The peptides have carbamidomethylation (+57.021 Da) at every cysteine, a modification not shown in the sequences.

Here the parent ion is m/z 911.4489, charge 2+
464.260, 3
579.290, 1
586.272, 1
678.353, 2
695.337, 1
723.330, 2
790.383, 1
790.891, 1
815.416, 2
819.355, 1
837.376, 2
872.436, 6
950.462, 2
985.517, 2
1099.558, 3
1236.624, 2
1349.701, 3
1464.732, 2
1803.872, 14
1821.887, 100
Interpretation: ELDDLHNIGHVDAAFR 0.99
Modified residues: none | Formula: C79H120N24O26 | Theoretical neutral mass: 1820.8806 Da | Share of listed intensity explained: 91% | Backbone bonds with an ion: 11 of 15 | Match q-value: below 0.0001 | Order taken from the database: E1-L2, A13-R16
Fragment annotation: y4 = 464.26, y5 = 579.29, b5 = 586.27, y6 = 678.35, a6 = 695.34, b6 = 723.33, y14++ = 790.38, y14++ M+1 = 790.89, y7 = 815.42, b7-H2O = 819.36, b7 = 837.38, y8 = 872.44, b8 = 950.46, y9 = 985.52, y10 = 1099.56, y11 = 1236.62, y12 = 1349.70, y13 = 1464.73, prec = 1821.89

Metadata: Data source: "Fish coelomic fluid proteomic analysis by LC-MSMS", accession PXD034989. The protease here was trypsin. Note that the instrument was timsTOF Pro.